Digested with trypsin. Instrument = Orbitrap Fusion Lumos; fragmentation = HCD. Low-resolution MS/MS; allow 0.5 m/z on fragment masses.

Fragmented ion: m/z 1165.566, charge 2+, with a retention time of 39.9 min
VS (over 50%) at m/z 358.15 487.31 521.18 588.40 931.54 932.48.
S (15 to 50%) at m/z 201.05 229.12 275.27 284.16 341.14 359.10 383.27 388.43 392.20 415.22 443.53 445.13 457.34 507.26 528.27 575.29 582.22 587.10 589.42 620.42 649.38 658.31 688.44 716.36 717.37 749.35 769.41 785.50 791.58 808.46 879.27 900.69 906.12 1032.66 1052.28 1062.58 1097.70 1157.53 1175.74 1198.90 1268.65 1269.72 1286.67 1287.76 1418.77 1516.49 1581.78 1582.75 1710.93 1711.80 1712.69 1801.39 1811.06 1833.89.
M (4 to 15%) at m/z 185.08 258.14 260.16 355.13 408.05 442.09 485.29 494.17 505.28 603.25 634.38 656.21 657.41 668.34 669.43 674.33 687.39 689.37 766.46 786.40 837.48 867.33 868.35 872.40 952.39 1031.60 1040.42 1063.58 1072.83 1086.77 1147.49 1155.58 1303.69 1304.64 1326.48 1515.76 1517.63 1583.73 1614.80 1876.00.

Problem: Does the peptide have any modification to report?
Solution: None to report.

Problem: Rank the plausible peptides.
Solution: DLEYVEYDQLMPFVTPDKK
Estimated confidence: 0.99

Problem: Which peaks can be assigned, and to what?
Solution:
b(3): 358.15
y(8): 931.54
y(4): 487.31
b(4): 521.18
y(5): 588.40
y(8)+i: 932.48
b(2): 229.12
y(14): 1710.93
y(14)+i: 1711.80
y(2): 275.27
y(13): 1581.78
y(12): 1418.77
a(2): 201.05
b(10): 1268.65
y(9): 1062.58
b(6): 749.35
y(13)+i: 1582.75
y(13)²⁺: 791.58
y(10): 1175.74
y(11)-NH3: 1286.67
y(5)+i: 589.42
b(3)+i: 359.10
b(5): 620.42
b(10)+i: 1269.72
y(9)+i: 1063.58
b(9): 1155.58
y(6): 687.39
y(11): 1303.69